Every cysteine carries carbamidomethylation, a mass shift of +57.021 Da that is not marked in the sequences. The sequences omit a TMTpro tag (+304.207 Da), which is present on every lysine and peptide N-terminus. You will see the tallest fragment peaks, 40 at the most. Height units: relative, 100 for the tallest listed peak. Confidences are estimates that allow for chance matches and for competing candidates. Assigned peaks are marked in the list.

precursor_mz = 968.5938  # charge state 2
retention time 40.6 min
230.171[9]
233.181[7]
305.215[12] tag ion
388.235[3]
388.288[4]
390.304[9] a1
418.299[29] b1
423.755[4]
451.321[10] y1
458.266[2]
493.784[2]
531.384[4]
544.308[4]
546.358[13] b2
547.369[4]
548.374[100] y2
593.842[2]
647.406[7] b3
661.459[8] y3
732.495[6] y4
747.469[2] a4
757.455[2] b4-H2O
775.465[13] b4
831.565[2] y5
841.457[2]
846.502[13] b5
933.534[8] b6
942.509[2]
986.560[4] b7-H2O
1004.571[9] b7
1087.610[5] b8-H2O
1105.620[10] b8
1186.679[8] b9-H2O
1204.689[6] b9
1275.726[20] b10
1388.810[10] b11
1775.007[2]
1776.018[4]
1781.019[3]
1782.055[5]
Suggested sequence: LQTQASATVAIPK (99%)
Elemental formula: C74[13C]14H152N18[15N]4O25
Mass error: +4.2 ppm
Bonds covered: 12 of 12
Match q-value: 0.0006
Organism: Homo sapiens

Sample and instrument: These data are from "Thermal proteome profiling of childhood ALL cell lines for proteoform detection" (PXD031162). Species: Homo sapiens. Proteins were proteolysed with trypsin. The mass spectrometer used was Q Exactive HF, with HCD as the fragmentation method.